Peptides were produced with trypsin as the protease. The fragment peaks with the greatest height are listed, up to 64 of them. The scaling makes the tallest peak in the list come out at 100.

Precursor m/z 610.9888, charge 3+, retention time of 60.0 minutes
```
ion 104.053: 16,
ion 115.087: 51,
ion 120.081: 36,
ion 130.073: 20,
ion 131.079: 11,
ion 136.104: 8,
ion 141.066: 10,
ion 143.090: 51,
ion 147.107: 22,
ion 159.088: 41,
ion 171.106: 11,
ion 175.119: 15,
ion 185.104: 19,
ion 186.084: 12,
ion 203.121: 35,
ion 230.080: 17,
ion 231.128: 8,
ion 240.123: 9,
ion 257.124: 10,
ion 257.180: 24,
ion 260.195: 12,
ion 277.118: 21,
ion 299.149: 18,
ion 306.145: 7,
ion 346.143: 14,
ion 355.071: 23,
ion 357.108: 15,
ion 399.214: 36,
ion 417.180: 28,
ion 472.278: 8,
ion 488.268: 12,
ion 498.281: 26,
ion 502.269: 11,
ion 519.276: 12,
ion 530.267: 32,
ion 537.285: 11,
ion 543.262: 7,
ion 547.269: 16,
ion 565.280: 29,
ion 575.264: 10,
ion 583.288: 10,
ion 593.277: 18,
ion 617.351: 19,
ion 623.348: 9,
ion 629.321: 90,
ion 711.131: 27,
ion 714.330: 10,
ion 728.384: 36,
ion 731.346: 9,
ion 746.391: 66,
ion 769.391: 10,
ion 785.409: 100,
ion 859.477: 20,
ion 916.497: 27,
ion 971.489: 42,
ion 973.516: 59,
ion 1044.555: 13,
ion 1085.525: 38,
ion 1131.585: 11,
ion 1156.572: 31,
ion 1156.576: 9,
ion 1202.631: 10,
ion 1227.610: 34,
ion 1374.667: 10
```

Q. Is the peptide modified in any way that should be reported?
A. Nope.

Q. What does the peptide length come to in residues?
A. 18 residues.

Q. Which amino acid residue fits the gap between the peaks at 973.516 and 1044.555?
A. The gap equals 71.039 and corresponds to alanine (A), which has a residue mass of 71.037.

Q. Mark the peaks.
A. 104.053 = immonium M | 203.121 = a2 | 260.195 = y2 | 346.143 = b3 | 417.180 = b4 | 502.269 = a5 | 530.267 = b5 | 617.351 = y5 | 728.384 = y6-H2O | 746.391 = y6 | 769.391 = b8-H2O | 859.477 = y7 | 916.497 = y8 | 973.516 = y9 | 1044.555 = y10 | 1131.585 = y11 | 1202.631 = y12

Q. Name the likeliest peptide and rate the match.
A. MVDAIVASAGGIEEDIIK (confidence 99%)
Another precursor seems to contribute: AANDSFAANWGVMVSHR (3+), giving 175.119 = y1 | 257.124 = b3 | 498.281 = y4 | 629.321 = y5 | 785.409 = y7 | 971.489 = y8 | 1085.525 = y9 | 1156.572 = y10 | 1227.610 = y11 | 1374.667 = y12